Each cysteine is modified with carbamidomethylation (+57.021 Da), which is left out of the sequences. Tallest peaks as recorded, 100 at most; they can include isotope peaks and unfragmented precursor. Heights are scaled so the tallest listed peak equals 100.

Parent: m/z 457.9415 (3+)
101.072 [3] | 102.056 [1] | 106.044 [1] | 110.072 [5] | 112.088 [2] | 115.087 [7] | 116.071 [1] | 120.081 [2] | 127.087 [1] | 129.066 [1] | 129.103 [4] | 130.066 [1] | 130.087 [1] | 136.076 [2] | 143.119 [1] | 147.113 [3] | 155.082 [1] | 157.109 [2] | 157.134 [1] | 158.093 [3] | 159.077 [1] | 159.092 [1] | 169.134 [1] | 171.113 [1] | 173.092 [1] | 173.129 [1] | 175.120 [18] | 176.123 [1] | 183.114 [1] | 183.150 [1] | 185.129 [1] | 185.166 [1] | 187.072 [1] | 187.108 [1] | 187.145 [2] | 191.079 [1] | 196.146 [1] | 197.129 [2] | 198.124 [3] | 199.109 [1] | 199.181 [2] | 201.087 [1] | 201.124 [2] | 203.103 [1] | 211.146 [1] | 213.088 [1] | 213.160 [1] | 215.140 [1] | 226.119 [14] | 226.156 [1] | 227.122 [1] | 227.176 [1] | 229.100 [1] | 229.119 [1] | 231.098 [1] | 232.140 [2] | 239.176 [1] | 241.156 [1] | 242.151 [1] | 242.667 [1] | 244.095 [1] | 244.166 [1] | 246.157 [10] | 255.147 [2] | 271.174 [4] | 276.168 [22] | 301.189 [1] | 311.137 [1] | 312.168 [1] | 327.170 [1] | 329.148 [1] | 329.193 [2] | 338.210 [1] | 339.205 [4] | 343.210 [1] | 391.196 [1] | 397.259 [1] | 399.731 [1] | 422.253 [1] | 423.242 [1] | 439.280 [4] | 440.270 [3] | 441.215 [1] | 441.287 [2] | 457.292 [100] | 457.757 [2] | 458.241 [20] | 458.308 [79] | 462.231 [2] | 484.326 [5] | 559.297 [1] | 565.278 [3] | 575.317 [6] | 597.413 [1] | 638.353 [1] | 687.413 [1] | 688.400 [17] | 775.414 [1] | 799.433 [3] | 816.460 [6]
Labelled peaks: [(110.072, "imm(H)"), (112.088, "imm(R-NH3)"), (157.109, "y1-H2O"), (158.093, "y1-NH3"), (175.120, "y1"), (176.123, "y1 M+1"), (242.667, "y4++"), (271.174, "y2-NH3"), (484.326, "y4"), (565.278, "b6"), (597.413, "y5"), (775.414, "b8")]
Best match: VHDAAAPLLPVLR
P(correct): 0.90
Next best: none close
Chemical formula: C63H106N18O16; Matched intensity: 11%; Bond coverage: 4 of 12; Neutral mass: 1370.803 Da; Order not fixed by the main ion series: V1-A6, P7-L8, P10-L12

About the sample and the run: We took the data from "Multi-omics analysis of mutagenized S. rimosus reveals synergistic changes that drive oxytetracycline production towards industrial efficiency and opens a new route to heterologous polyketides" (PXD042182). The sample was obtained from Streptomyces rimosus subsp. rimosus. Conditions of this sample: material: cells. The enzyme used for digestion was trypsin. Recorded on Q Exactive HF. These are deconvoluted peaks, so an ion of higher charge, the precursor included, can appear at its 1+ m/z.